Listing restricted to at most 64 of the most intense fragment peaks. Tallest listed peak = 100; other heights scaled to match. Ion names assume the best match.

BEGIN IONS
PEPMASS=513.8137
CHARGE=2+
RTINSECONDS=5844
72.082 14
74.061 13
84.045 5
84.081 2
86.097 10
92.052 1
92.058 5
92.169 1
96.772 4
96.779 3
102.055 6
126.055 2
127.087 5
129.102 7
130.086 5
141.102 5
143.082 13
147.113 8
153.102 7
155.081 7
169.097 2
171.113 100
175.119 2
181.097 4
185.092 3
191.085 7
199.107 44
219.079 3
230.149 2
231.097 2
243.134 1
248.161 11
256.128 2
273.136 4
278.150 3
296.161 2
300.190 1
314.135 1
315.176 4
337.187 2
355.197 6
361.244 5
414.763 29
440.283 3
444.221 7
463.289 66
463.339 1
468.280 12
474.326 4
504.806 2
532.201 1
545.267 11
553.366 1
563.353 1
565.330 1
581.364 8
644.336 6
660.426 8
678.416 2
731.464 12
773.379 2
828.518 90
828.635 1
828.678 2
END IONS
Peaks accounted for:
171.113  a2
828.518  y8
463.289  y9++
199.107  b2
414.763  y8++
72.082  imm V
74.061  a1
731.464  y7
468.280  int PASVL
248.161  y2
86.097  imm L/I
147.113  y1
581.364  int PASVLI
660.426  y6
129.102  y1-H2O
355.197  int PASV
361.244  y3
141.102  int PA-CO
130.086  y1-NH3
474.326  y4
181.097  b2-H2O
278.150  b3-H2O
256.128  int PAS
504.806  parent-H2O++
84.081  imm K-NH3
169.097  int PA
230.149  y2-H2O
296.161  b3
300.190  int SVL
565.330  int PPASVL
Candidates, best first: {"TPPASVLITK": "99%"}
Mods: none
Calculated mass: 1025.6121 Da
Intensity explained: 79%
Bonds covered: 8 of 9
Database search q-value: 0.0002

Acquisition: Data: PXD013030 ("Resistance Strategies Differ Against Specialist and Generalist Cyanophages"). Protease: trypsin. How were the spectra acquired? On Q Exactive, using HCD.